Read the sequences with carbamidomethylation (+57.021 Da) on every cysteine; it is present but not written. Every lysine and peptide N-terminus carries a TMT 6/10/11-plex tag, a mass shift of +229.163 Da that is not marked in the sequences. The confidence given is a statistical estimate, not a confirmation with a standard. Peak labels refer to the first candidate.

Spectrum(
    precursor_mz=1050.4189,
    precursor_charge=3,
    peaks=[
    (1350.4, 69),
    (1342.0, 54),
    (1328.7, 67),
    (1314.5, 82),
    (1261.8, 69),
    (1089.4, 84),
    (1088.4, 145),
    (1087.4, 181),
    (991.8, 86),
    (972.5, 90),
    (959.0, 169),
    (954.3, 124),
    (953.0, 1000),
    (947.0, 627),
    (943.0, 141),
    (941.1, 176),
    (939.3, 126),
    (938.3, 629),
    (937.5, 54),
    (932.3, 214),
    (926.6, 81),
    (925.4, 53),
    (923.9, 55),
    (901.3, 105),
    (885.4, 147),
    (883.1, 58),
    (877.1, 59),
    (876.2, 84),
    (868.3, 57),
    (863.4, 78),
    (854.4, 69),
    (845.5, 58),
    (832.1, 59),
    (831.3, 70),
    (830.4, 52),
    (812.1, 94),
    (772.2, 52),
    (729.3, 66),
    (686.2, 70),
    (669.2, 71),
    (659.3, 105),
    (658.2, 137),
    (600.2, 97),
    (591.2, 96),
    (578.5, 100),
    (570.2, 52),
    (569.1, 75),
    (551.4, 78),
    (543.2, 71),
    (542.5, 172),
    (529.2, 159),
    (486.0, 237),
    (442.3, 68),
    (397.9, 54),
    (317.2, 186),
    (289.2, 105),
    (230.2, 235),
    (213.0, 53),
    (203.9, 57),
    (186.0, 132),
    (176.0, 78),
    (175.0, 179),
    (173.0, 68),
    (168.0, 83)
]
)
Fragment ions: 175.0 = y1 +R | 831.3 = y21^3+ | 317.2 = b1 +S | 529.2 = b3 +PD | 658.2 = b4 +E | 729.3 = b5 +A | 830.4 = b6 +T | 901.3 = b7 +A | 972.5 = b8 +A | 1087.4 = b9 +D | 591.2 = y10-H3PO4^2+ | 854.4 = y14-H3PO4^2+ | 772.2 = b13-H3PO4^2+ | 289.2 = a1 | 1088.4 = b9 isotope
Suggested sequence: SPDEATAADQES(ph)EDDLSAS(ph)RTS(ph)LER
Probability correct: 20%
Competing matches: SPDEATAADQES(ph)EDDLS(ph)ASRTS(ph)LER [20%]; SPDEATAADQES(ph)EDDLS(ph)AS(ph)RTSLER [10%]; SPDEATAADQES(ph)EDDLSASRT(ph)S(ph)LER [10%]
Localization is not certain.
Precursor neutral mass: 3148.235 Da

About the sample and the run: The biological material was derived from Homo sapiens. Experimental condition: material: liver biopsy; clinical group: chronic hepatitis C virus infection; treatment: before and after direct-acting antiviral therapy mixed in TMT plex. Spectra from Orbitrap Fusion. Fragment m/z values are accurate only to about 0.5.